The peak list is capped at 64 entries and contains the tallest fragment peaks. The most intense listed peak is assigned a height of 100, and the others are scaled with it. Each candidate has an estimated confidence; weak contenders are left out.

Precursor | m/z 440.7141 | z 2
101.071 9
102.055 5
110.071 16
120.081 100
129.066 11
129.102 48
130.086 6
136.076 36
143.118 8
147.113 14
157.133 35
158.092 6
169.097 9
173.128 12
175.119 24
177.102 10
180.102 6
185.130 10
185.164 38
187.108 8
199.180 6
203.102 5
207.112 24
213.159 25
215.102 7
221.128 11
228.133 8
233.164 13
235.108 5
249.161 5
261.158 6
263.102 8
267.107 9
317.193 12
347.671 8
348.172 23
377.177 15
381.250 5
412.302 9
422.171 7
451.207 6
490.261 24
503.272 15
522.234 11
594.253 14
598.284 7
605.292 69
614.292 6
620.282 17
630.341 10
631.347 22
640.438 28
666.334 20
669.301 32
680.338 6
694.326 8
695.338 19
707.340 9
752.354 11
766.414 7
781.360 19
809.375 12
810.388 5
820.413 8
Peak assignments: y1 = 175.119, y3 = 377.177, y4 = 490.261, y5 = 605.292, y6 = 752.354, y7 = 809.375, b2 = 129.066, y1-NH3 = 158.092, a2 = 101.071, F immonium = 120.081
Best candidate: AGFDLSDR (confidence 0.80); else AGFDISDR (confidence 0.20)
Likely interfering peptide: SFEHLITAC(+57.02)DK, charge 3, m/z 440.88; its peaks: y1 = 147.113, b2 = 235.108, y3 = 422.171, y5 = 594.253, b5 = 614.292, y6 = 707.340

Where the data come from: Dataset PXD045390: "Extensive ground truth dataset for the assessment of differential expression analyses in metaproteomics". Digestion of the proteins employed trypsin. Instrument: Orbitrap Exploris 480, HCD.